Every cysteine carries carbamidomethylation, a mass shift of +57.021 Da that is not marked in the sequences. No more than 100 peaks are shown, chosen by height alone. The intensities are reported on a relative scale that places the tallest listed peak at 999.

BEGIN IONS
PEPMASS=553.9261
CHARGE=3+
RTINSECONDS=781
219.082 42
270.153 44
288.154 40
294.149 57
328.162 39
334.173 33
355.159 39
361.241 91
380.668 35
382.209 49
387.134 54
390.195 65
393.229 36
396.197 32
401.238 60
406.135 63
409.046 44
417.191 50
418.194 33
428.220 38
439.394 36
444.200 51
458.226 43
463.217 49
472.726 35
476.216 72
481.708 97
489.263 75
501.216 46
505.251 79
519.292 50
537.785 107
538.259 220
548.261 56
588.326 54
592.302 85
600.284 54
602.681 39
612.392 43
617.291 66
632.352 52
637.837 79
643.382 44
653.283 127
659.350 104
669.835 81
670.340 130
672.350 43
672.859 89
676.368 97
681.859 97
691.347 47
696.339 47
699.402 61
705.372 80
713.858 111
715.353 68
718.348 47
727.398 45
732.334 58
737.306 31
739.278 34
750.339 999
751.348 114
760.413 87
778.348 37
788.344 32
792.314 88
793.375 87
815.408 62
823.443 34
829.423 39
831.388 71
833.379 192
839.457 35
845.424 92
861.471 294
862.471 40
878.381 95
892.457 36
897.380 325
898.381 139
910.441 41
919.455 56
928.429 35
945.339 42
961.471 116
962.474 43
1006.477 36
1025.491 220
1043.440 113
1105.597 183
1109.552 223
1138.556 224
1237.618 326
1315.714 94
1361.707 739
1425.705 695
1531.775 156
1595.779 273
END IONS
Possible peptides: {"SM(+15.99)STVIKM(+15.99)PDESFR": "99%"}
Modified residues: oxidation on M2 and oxidation on M8
Calculated monoisotopic mass: 1658.7644 Da
Precursor mass error: -4.8 ppm
Share of listed intensity explained: 51%
Bonds covered: 9 of 13
Source protein: Plasma membrane calcium-transporting ATPase 2 (Atp2b2, Q9R0K7)
Location: 563-576
Precursor neutral mass: 1658.756 Da
Residues the ladder does not order: S1-M2, E11-R14
Interpreted peaks: 288.154: int(STV), 382.209: b7^2, 401.238: int(STVI), 458.226: b5-64, 538.259: y4, 548.261: prec-17^3, 617.291: b6-18, 637.837: y11-64^2, 653.283: y5, 669.835: y11^2, 670.340: y11^2 13C, 699.402: b7-64, 732.334: y6-18, 750.339: y6, 751.348: y6 13C, 778.348: y13-17^2, 833.379: y7-64, 897.380: y7, 898.381: y7 13C, 910.441: b8, 961.471: y8-64, 962.474: y8-64 13C, 1025.491: y8, 1138.556: y9, 1237.618: y10, 1361.707: y12-64, 1425.705: y12

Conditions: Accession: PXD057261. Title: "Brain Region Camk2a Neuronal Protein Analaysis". Sample organism: Mus musculus. Sample details: extract: BONCAT-labelled protein enrichment (DBCO beads). Digestion was done with trypsin. Source instrument: timsTOF Pro.